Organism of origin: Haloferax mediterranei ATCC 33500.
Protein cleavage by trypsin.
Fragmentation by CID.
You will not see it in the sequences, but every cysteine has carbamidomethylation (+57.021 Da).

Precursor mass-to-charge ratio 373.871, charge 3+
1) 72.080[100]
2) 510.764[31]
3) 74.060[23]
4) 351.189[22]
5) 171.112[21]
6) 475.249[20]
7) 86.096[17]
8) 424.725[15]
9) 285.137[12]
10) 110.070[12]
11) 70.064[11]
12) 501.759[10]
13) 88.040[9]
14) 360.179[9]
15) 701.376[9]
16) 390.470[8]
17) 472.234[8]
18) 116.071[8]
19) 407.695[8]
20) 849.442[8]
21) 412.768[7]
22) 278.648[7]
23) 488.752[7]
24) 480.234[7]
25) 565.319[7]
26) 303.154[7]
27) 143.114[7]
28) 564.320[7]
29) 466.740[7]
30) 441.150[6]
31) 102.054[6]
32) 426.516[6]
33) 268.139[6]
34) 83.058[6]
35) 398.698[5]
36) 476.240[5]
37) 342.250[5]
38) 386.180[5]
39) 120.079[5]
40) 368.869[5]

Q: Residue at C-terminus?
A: The residue is arginine (R).

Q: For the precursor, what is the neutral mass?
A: The neutral mass is 1118.591 Da, from (m/z − 1.00728) × 3.

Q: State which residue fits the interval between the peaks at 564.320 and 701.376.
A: The step is 137.056; histidine (H) has residue mass 137.059 and matches it.

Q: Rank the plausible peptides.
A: VATFHFELR
Confidence in the match: 99%

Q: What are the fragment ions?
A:
immonium V 72.080
y8++ 510.764
immonium T 74.060
y5++ 351.189
b2 171.112
y7++ 475.249
immonium L/I 86.096
y6++ 424.725
internal FH 285.137
immonium H 110.070
y8-H2O++ 501.759
y5 701.376
b7-H2O++ 407.695
b5++ 278.648
y4 564.320
y7-NH3++ 466.740
immonium E 102.054
internal TFH 386.180
immonium F 120.079

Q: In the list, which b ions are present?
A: b2 and b5.

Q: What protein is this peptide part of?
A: DUF1684 domain-containing protein (HFX_2454, I3R7C9), residues 84 to 92.